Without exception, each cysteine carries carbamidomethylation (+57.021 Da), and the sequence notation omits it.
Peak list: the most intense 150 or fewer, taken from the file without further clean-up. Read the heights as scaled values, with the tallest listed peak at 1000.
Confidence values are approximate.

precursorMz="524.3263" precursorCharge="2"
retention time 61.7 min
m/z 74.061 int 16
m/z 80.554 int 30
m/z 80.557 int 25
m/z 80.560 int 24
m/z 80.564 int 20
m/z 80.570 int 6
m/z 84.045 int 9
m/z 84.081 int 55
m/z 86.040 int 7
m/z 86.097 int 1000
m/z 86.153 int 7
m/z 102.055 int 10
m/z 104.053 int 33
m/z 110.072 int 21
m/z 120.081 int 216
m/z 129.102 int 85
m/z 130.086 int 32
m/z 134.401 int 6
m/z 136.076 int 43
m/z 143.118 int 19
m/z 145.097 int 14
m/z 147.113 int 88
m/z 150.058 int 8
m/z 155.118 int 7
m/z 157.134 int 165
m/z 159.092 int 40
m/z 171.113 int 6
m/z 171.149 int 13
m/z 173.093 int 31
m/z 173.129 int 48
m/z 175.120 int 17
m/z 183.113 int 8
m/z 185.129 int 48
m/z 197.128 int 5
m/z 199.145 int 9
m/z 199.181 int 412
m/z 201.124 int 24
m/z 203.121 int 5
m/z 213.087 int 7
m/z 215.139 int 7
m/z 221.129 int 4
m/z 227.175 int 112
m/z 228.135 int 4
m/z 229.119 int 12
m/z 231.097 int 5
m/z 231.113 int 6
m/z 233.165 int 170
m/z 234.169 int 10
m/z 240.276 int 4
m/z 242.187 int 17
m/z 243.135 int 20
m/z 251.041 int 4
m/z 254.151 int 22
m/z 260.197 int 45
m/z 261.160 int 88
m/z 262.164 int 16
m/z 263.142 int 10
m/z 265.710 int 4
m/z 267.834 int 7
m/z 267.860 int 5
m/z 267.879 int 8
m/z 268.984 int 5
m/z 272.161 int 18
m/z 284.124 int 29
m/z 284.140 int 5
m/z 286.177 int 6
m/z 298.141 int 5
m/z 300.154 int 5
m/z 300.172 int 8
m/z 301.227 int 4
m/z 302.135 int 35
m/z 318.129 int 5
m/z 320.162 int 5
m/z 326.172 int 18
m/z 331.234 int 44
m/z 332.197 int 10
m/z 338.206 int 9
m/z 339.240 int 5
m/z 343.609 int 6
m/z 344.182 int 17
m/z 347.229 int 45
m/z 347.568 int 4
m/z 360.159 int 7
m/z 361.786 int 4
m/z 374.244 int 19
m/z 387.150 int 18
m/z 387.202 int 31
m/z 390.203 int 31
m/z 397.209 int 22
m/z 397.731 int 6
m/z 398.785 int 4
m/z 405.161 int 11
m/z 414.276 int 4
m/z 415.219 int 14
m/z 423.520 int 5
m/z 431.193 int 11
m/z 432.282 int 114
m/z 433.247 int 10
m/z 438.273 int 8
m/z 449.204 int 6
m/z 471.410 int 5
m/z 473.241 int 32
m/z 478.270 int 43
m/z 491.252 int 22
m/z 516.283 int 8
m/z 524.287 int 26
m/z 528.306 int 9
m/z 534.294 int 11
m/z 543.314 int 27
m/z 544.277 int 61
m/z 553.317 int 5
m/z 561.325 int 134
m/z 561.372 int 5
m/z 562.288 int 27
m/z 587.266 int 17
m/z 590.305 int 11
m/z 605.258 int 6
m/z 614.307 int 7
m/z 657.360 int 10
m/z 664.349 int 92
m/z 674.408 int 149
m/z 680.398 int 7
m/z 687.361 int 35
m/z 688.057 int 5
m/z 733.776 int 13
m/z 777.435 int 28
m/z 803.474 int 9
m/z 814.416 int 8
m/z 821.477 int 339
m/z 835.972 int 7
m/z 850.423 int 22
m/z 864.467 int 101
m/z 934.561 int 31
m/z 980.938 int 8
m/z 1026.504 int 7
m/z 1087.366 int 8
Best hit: LLFIETALK
Confidence: 99%
Formula: C51H86N10O13; Precursor neutral mass: 1046.638 Da; Residues whose order the peaks leave open: none
Peak labels: 147.11 (y1) | 260.20 (y2) | 331.23 (y3) | 432.28 (y4) | 561.33 (y5) | 674.41 (y6) | 821.48 (y7) | 934.56 (y8) | 227.18 (b2) | 374.24 (b3) | 129.10 (y1-18) | 130.09 (y1-17) | 242.19 (y2-18) | 414.28 (y4-18) | 543.31 (y5-18) | 272.16 (y5-18^2+) | 803.47 (y7-18) | 199.18 (a2) | 145.10 (int(TA-28)) | 173.09 (int(TA)) | 213.09 (int(ET-18)) | 215.14 (int(IE-28)) | 231.10 (int(ET)) | 233.17 (int(LF-28)) | 243.14 (int(IE)) | 261.16 (int(LF)) | 284.12 (int(ETA-18)) | 286.18 (int(TAL)) | 302.14 (int(ETA)) | 326.17 (int(IET-18)) | 344.18 (int(IET)) | 390.20 (int(FIE)) | 415.22 (int(IETA)) | 491.25 (int(FIET)) | 74.06 (Imm-T) | 84.05 (Imm-E-18) | 84.08 (Imm-K-17) | 86.10 (Imm-L/I) | 102.06 (Imm-E) | 120.08 (Imm-F) | 234.17 (int(LF-28) isotope) | 262.16 (int(LF) isotope)
Likely also present: ALSIWMSIK/2 at m/z 524.80, with 185.13 (b2) | 347.23 (y3) | 478.27 (y4) | 664.35 (y5) | 777.44 (y6) | 864.47 (y7)

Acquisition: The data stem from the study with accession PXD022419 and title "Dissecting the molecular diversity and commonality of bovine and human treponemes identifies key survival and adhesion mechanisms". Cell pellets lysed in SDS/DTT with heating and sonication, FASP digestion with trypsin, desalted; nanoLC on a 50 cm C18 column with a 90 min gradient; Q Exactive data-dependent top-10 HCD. Recorded for this sample: organism: Treponema phagedenis; material: cell pellet. Proteins were digested with trypsin. Mass spectrometer: Q Exactive.